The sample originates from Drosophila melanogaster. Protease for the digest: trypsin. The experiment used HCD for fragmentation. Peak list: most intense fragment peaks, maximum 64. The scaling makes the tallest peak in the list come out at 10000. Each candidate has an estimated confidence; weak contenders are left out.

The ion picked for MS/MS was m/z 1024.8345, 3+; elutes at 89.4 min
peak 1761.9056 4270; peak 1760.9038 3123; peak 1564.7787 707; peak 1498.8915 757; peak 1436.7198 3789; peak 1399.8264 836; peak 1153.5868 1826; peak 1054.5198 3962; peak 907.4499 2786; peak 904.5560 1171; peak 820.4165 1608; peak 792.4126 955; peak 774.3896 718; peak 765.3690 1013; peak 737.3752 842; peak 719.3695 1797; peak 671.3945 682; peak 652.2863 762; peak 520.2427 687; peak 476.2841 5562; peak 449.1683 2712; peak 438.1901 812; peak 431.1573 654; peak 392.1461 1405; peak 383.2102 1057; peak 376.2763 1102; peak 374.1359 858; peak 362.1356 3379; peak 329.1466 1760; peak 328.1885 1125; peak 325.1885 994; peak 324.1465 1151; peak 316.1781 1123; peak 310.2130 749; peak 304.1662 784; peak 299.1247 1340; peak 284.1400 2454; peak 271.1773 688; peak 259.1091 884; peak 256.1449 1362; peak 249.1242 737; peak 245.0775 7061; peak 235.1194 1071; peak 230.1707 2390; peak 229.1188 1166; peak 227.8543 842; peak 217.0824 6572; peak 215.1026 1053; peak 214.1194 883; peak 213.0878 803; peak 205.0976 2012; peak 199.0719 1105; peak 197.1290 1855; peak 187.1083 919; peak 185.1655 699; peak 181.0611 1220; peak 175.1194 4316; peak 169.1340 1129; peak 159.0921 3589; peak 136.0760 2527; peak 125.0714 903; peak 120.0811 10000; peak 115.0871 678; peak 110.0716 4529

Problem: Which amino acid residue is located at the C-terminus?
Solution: R, that is, arginine.

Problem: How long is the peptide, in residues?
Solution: 27 residues long.

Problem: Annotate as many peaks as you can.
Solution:
  175.1194 y(1) +R
  476.2841 y(4) +STI
  719.3695 y(7) +GAD
  820.4165 y(8) +T
  907.4499 y(9) +S
  1054.5198 y(10) +F
  1153.5868 y(11) +V
  1436.7198 y(13) +PW
  1564.7787 y(14) +Q
  1760.9038 y(16) +PV
  245.0775 b(2) +DE
  392.1461 b(3) +F
  449.1683 b(4) +G
  271.1773 y(2)-NH3
  374.1359 b(3)-H2O
  431.1573 b(4)-H2O
  217.0824 a(2)
  169.1340 internal-PV-CO
  187.1083 internal-DV-CO
  197.1290 internal-PV
  205.0976 internal-FG
  214.1194 internal-VN
  215.1026 internal-DV
  229.1188 internal-LD
  235.1194 internal-HP
  256.1449 internal-PW-CO
  284.1400 internal-PW
  304.1662 internal-FGV
  324.1465 internal-WH
  325.1885 internal-PVQ
  328.1885 internal-VLD
  329.1466 internal-DVN
  383.2102 internal-PWV
  438.1901 internal-NWH
  110.0716 immonium H
  120.0811 immonium F
  159.0921 immonium W
  1761.9056 y(16) iso1

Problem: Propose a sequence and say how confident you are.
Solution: DEFGVLDVNWHPVQPWVFSTGADSTIR [confident]

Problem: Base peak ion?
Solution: It is immonium F at m/z 120.0811: the immonium ion of phenylalanine.

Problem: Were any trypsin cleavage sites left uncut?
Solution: Missed sites: 0.

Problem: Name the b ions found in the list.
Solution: b2, b3 and b4.

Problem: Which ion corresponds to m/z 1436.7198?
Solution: What appears at m/z 1436.7198 is y(13), namely the last 13 residues (PWVFSTGADSTIR), charge 1+.